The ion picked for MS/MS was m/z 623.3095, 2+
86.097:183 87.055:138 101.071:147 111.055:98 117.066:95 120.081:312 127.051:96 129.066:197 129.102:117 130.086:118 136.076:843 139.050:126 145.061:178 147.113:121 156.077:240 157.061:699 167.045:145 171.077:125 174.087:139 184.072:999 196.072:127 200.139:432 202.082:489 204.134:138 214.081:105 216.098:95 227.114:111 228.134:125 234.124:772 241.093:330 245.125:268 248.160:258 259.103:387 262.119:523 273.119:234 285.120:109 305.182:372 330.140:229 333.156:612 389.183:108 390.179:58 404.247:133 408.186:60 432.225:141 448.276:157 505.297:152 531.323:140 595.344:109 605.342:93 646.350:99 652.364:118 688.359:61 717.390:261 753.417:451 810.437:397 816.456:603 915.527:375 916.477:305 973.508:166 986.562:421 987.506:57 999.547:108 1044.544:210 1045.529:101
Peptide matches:
- (cam)-GSGAYGTFTVTK	70%
- something else	30%
Precursor neutral mass: 1244.604 Da
Peak assignments:
147.113 y1 +K
248.160 y2 +T
448.276 y4 +TV
595.344 y5 +F
753.417 y7 +GT
916.477 y8 +Y
987.506 y9 +A
1044.544 y10 +G
202.082 b2 +(cam)-GS
259.103 b3 +G
330.140 b4 +A
129.102 y1-18
130.086 y1-17
184.072 b2-18
241.093 b3-18
87.055 a1
174.087 a2
216.098 int(SGA)
120.081 immonium F
136.076 immonium Y

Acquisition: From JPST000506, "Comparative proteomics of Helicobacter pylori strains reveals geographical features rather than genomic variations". Sample conditions: organism: Helicobacter pylori. The proteins had been digested by trypsin.